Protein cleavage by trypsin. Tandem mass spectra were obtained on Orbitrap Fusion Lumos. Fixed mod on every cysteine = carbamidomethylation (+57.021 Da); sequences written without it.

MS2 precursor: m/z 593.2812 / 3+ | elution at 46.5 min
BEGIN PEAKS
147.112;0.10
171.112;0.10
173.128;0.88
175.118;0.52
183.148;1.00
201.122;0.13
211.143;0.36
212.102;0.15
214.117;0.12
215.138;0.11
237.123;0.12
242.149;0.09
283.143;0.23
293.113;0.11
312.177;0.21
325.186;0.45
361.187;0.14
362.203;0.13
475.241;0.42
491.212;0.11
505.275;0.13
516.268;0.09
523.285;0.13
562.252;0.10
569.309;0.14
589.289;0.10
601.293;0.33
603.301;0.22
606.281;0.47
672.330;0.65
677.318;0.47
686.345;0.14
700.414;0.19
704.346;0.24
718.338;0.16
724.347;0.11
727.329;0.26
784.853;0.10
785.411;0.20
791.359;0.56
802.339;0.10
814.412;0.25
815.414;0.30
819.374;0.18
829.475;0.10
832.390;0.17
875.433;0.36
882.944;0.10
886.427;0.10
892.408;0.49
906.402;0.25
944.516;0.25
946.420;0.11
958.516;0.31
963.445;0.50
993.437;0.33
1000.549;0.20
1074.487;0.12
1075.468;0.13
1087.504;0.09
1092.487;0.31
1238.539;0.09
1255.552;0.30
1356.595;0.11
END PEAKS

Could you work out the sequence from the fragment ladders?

A neutral mass of 1776.822 Da follows from the precursor at m/z 593.2812 with charge 3+.

We read the y series from the C-terminus, starting from water plus a proton (19.018):
y1 175.118: +156.100 = R
y2 312.177: +137.059 = H
y3 475.241: +163.064 = Y
y4 606.281: +131.040 = M
y5 677.318: +71.037 = A
y6 791.359: +114.041 = N
y7 892.408: +101.049 = T
y8 963.445: +71.037 = A
y9 1092.487: +129.042 = E
y10 1255.552: +163.065 = Y
y11 1356.595: +101.043 = T
The whole peptide (MH+) lies 421.23 above the last y ion, matching a gap that this step does not resolve

Series: b; read from: N-terminus; start: a proton (1.007):
b2 211.143: +210.136 = possibly L/I + P
b3 325.186: +114.043 = N
b5 523.285: +198.099 = possibly P + T
b6 686.345: +163.060 = Y
b8 886.427: +200.082 = possibly A + E

Joining the ladders at b 325.186 and y 1356.595: 97.06 = P

These singly charged ions give only part of the sequence: <210.136>NPTYEATNAMYHR.

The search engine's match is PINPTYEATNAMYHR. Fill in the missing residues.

210.136 = PI (calculated 210.137)
Peptide mass: 1776.825 Da (calculated).

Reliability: 99%
Matched peaks:
175.118 y1
183.148 a2
211.143 b2
212.102 int. NP
293.113 int. YE
312.177 y2
325.186 b3
475.241 y3
491.212 int. PTYE
505.275 b5-18
523.285 b5
562.252 int. PTYEA
606.281 y4
677.318 y5
686.345 b6
727.329 y12(2+)
791.359 y6
886.427 b8
892.408 y7
946.420 y8-17
963.445 y8
1075.468 y9-17
1092.487 y9
1255.552 y10
1356.595 y11